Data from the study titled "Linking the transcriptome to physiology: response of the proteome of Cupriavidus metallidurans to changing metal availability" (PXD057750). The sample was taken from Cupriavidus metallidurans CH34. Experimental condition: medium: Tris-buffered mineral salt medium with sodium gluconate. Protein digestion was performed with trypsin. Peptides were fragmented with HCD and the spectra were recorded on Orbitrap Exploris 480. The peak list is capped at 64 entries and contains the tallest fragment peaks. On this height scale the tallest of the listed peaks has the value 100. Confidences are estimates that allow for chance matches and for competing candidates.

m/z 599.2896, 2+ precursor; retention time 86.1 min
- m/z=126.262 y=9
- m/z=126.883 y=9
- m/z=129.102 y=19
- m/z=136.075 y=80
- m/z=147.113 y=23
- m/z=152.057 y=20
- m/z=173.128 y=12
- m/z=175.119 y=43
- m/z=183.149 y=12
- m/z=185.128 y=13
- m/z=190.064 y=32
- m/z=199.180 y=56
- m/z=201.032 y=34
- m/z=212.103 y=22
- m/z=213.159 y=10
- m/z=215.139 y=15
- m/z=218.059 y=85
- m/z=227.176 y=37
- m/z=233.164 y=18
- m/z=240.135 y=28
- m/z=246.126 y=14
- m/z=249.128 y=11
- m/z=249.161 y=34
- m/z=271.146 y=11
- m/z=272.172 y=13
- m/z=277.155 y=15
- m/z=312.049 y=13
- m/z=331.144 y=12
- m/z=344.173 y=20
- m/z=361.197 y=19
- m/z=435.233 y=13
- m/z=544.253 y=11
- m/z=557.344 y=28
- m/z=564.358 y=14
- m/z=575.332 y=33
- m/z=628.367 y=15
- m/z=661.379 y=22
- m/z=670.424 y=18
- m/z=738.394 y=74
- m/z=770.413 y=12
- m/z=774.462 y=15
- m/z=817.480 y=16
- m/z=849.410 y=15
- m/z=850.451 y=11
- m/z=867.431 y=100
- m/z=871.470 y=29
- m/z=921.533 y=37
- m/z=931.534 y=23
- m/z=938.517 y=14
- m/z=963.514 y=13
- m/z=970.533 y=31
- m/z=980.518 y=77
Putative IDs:
- GC[Carbamidomethyl]LEYTLWR 99%
Theoretical neutral mass: 1196.5648 Da; Precursor mass error: -0.2 ppm; Intensity explained: 43%; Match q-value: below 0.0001; Source protein: Antibiotic biosynthesis monooxygenase (Rmet_5004, Q1LDB0); Protein positions: 34-42; Species: Cupriavidus metallidurans
Explained peaks:
imm Y: 136.075
y1: 175.119
a2: 190.064
internal TL: 215.139
b2: 218.059
b3: 331.144
y2-17: 344.173
y2: 361.197
y4: 575.332
y5: 738.394
y6: 867.431
y7: 980.518